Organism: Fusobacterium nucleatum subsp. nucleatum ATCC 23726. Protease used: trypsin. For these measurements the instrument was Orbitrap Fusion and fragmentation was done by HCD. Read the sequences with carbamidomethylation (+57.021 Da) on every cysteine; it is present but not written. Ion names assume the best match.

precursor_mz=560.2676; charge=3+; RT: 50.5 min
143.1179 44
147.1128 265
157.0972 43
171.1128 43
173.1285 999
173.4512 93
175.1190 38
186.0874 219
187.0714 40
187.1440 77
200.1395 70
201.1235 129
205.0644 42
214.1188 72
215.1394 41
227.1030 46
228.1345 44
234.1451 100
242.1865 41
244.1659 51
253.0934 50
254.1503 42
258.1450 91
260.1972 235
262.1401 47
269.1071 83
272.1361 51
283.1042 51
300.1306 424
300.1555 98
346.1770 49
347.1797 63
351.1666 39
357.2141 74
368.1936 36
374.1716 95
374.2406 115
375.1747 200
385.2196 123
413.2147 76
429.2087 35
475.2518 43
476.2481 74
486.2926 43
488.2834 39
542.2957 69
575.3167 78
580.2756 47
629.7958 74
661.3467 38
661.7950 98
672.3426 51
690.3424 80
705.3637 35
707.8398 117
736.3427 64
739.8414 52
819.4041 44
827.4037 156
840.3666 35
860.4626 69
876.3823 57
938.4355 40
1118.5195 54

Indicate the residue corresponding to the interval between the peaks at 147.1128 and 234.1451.
The gap equals 87.0323 and corresponds to serine (S), which has a residue mass of 87.0320.

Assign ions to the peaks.
y(1)	147.1128
y(2)	234.1451
y(4)	476.2481
y(5)	575.3167
y(6)	690.3424
y(7)	827.4037
y(9)	1118.5195
y(11)++	661.7950
y(13)++	739.8414
b(2)	201.1235
b(3)	258.1450
b(4)	357.2141
y(8)-NH3	938.4355
y(11)-CH4SO++	629.7958
y(13)-CH4SO++	707.8398
a(2)	173.1285
internal GVG	214.1188
internal VNQS	429.2087

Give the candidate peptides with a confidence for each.
SIGVGM[Oxidation]YQHDVNQSK, probability 99%